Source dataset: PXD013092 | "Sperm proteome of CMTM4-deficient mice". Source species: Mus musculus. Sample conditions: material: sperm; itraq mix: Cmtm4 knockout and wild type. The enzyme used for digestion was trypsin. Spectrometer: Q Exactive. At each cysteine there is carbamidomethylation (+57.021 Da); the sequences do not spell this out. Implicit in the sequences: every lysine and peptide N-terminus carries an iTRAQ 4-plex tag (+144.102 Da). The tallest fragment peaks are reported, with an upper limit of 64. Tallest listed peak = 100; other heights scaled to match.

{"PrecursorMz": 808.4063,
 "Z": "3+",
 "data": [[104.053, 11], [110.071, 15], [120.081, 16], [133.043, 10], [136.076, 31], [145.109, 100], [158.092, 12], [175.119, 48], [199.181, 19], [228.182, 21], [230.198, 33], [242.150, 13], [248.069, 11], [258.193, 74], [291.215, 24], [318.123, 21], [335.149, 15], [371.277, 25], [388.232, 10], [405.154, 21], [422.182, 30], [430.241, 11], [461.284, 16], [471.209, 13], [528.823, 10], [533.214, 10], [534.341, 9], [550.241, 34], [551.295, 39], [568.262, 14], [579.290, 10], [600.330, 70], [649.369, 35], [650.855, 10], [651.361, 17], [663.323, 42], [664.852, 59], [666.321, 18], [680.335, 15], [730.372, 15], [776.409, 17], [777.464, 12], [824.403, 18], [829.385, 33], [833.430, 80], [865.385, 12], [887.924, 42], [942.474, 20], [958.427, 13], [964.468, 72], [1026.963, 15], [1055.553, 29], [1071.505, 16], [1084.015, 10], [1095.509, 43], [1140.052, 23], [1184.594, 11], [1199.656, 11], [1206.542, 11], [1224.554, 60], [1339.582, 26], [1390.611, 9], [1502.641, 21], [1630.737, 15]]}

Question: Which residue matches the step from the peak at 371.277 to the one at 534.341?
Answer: The difference is 163.064, which corresponds to tyrosine (Y), residue mass 163.063.

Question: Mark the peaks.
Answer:
y1 +R 175.119
y2 +C 335.149
y3 +S 422.182
y4 +Q 550.241
y5 +L 663.323
y6 +L 776.409
y7 +G 833.430
y8 +M 964.468
y9 +M 1095.509
y10 +E 1224.554
y11 +D 1339.582
y12 +Y 1502.641
y13^2+ +K 887.924
y15^2+ +YD 1026.963
b1 +L 258.193
b2 +I 371.277
b3 +Y 534.341
b4 +D 649.369
b5^2+ +K 461.284
b7 +YD 1199.656
b7^2+ 600.330
b8^2+ +E 664.852
b9^2+ +M 730.372
b11^2+ +MG 824.403
y1-17 158.092
y2-17 318.123
y3-17 405.154
y4-17 533.214
y10-18 1206.542
a1 230.198
LQ internal 242.150
SC internal 248.069
DK internal 388.232
YDK internal 551.295
DKYD internal 666.321
KYDE internal 680.335
imm(M) 104.053
imm(C(cam)) 133.043
imm(Y) 136.076
cleaved tag 145.109

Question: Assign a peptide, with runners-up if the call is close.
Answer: LIYDKYDEMMGLLQSCR 99%